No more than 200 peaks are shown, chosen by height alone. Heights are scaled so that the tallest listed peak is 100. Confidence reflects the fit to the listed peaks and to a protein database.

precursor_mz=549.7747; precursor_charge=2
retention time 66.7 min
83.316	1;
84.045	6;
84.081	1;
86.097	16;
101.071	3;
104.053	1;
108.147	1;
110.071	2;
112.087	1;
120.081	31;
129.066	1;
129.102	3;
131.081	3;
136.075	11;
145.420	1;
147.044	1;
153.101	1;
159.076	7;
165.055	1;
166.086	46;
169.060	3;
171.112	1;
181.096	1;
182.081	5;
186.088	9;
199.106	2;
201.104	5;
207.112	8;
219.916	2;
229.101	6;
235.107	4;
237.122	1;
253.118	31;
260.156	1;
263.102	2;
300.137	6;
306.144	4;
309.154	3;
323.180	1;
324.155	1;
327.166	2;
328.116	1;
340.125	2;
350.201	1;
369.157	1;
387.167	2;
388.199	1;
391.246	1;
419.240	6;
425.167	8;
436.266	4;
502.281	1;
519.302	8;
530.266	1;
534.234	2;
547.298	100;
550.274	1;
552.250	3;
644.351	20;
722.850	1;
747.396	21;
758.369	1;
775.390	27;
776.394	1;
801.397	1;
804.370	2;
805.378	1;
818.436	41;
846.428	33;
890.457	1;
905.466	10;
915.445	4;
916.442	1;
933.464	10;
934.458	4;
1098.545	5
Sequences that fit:
1. RYVQPMASF - near certain, 99%
Theoretical neutral mass: 1097.5328 Da | Share of listed intensity explained: 82% | Backbone bonds with an ion: 6 of 8 | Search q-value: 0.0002 | Protein: Transcription elongation factor SPT6 (SUPT6H, Q7KZ85) | Residues: 1414-1422 | Taxon: Homo sapiens | Observed mass: 1097.535 Da
Peak labels: 84.05 imm Q-NH3, 101.07 imm Q, 104.05 imm M, 112.09 imm R-NH3, 120.08 imm F, 131.08 AS-CO internal, 136.08 imm Y, 159.08 AS internal, 166.09 y1, 201.10 PM-CO internal, 229.10 PM internal, 235.11 y2-H2O, 253.12 y2, 300.14 PMA internal, 306.14 y3-H2O, 324.16 y3, 387.17 PMAS internal, 388.20 b6++, 391.25 a3, 419.24 b3, 519.30 a4, 530.27 b4-NH3, 534.23 y5-H2O, 547.30 b4, 552.25 y5, 644.35 b5, 747.40 a6, 758.37 b6-NH3, 775.39 b6, 776.39 b6 13C, 818.44 a7, 846.43 b7, 905.47 a8, 915.45 b8-H2O, 916.44 b8-H2O 13C, 933.46 b8, 1098.55 p

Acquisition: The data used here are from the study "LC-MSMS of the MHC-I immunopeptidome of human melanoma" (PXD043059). The sample is from Homo sapiens. Sample details: extract: MHC class I immunoprecipitated peptides. No protease digestion was performed before the peptides were measured. Acquisition instrument: orbitrap.